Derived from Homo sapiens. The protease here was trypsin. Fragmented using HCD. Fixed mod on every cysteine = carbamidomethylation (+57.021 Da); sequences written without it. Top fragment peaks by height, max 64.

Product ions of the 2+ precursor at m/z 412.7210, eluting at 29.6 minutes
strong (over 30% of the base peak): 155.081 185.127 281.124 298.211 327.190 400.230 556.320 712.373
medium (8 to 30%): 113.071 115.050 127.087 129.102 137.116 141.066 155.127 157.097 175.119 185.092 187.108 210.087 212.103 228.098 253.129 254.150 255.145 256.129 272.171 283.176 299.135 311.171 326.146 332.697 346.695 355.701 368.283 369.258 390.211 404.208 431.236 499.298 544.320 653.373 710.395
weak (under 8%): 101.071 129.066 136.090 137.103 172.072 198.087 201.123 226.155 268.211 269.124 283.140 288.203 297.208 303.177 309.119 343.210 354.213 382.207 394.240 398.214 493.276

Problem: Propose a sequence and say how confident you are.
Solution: [Carbamyl]-AGPGVGAPR - very strong

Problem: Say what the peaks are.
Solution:
| m/z | ion |
|---|---|
| 175.119 | y1 |
| 272.171 | y2 |
| 343.210 | y3 |
| 400.230 | y4 |
| 499.298 | y5 |
| 556.320 | y6 |
| 653.373 | y7 |
| 327.190 | y7(2+) |
| 710.395 | y8 |
| 355.701 | y8(2+) |
| 115.050 | b1 |
| 172.072 | b2 |
| 269.124 | b3 |
| 326.146 | b4 |
| 255.145 | y2-17 |
| 404.208 | p-17(2+) |
| 212.103 | internal-GPG |
| 254.150 | internal-PGV |
| 311.171 | internal-GPGV |
| 382.207 | internal-PGVGA |

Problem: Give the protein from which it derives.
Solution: Phostensin (PPP1R18, Q6NYC8), residues 458 to 466.